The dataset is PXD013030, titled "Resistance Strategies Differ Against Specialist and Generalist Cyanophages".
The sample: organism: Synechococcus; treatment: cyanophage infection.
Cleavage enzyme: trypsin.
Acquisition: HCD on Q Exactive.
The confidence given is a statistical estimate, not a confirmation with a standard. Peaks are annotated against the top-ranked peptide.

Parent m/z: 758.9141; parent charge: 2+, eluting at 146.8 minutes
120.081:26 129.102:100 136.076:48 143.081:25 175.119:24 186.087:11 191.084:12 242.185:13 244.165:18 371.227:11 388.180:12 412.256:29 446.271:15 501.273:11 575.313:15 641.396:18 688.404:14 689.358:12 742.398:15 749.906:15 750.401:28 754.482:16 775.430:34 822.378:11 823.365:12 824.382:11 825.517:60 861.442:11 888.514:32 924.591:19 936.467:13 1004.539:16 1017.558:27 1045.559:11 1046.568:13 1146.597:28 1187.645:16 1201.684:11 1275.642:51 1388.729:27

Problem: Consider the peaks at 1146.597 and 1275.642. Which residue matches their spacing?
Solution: The spacing of 129.045 matches glutamate (E), whose residue mass is 129.043.

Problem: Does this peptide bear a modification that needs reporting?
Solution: No.

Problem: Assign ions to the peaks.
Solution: 175.119 = y(1); 242.185 = b(2); 371.227 = b(3); 446.271 = y(4); 575.313 = y(5); 688.404 = y(6); 742.398 = b(6); 749.906 = p-18^2+; 750.401 = p-17^2+; 775.430 = y(7); 888.514 = y(8); 1017.558 = y(9); 1146.597 = y(10); 1275.642 = y(11); 1388.729 = y(12)

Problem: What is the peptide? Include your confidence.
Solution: KLEEELSLESIAR
Match probability: 0.99

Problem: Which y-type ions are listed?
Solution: y1, y4, y5, y6, y7, y8, y9, y10, y11 and y12.